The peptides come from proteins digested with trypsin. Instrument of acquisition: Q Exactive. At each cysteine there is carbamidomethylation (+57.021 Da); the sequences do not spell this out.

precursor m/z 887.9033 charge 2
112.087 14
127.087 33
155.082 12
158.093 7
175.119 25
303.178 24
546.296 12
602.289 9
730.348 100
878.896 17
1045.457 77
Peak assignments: y1 at 175.119; y2 at 303.178; y8 at 1045.457; b6 at 730.348; y1-NH3 at 158.093; p-H2O(2+) at 878.896; Imm-R-NH3 at 112.087
Shortlist:
1) NEIIEMAETYDYQR (prob. 60%)
2) other (prob. 40%)
Observed mass: 1773.792 Da